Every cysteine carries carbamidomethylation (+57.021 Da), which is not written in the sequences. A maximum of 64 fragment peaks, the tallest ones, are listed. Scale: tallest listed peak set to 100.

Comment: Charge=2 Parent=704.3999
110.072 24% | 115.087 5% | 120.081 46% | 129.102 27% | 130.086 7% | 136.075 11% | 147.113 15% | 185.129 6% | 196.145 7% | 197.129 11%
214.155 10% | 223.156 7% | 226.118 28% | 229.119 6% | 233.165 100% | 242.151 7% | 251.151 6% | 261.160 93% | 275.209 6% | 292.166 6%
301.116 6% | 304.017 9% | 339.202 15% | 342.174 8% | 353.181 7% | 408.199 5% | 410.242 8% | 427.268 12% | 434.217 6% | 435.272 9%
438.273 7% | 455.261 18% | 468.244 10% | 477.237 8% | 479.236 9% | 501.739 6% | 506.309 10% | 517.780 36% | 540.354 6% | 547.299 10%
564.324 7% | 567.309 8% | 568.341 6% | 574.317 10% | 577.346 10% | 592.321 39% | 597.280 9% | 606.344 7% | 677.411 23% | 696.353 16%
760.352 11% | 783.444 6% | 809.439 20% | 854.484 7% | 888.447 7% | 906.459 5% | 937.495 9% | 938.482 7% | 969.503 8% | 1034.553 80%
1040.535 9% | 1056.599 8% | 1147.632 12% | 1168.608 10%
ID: FLLPQIEEYKK [almost certain, 99%]
PTMs: none | Calculated mass: 1406.7810 Da | Explained intensity: 61% | Source protein: Uncharacterized protein (HCBAA847_2126, A0AAI8QHS9) | Species: Helicobacter cinaedi
Fragment ions:
110.072 24% (unassigned) | 115.087 5% (unassigned) | 120.081 46% (imm(F)) | 129.102 27% (y1-H2O) | 130.086 7% (y1-NH3) | 136.075 11% (imm(Y)) | 147.113 15% (y1) | 185.129 6% (unassigned) | 196.145 7% (unassigned) | 197.129 11% (unassigned)
214.155 10% (internal QI-CO) | 223.156 7% (unassigned) | 226.118 28% (internal PQ) | 229.119 6% (unassigned) | 233.165 100% (a2) | 242.151 7% (internal QI) | 251.151 6% (unassigned) | 261.160 93% (b2) | 275.209 6% (y2) | 292.166 6% (internal YK)
301.116 6% (unassigned) | 304.017 9% (unassigned) | 339.202 15% (internal LPQ) | 342.174 8% (unassigned) | 353.181 7% (unassigned) | 408.199 5% (unassigned) | 410.242 8% (unassigned) | 427.268 12% (unassigned) | 434.217 6% (unassigned) | 435.272 9% (unassigned)
438.273 7% (y3) | 455.261 18% (unassigned) | 468.244 10% (internal PQIE) | 477.237 8% (unassigned) | 479.236 9% (unassigned) | 501.739 6% (unassigned) | 506.309 10% (unassigned) | 517.780 36% (y8(2+)) | 540.354 6% (unassigned) | 547.299 10% (unassigned)
564.324 7% (unassigned) | 567.309 8% (y4) | 568.341 6% (unassigned) | 574.317 10% (y9(2+)) | 577.346 10% (unassigned) | 592.321 39% (unassigned) | 597.280 9% (unassigned) | 606.344 7% (unassigned) | 677.411 23% (unassigned) | 696.353 16% (y5)
760.352 11% (internal PQIEEY) | 783.444 6% (unassigned) | 809.439 20% (y6) | 854.484 7% (unassigned) | 888.447 7% (unassigned) | 906.459 5% (unassigned) | 937.495 9% (y7) | 938.482 7% (unassigned) | 969.503 8% (unassigned) | 1034.553 80% (y8)
1040.535 9% (unassigned) | 1056.599 8% (unassigned) | 1147.632 12% (y9) | 1168.608 10% (unassigned)

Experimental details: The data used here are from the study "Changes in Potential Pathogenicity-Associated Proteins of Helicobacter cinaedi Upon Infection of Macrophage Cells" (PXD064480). Sample origin: Helicobacter cinaedi CCUG 18818 = ATCC BAA-847. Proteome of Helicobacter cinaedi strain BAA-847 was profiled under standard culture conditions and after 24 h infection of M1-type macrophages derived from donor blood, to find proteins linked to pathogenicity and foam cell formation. Experimental condition: strain: ATCC BAA-847. Proteolytic enzyme: trypsin. MS instrument: Q Exactive HF.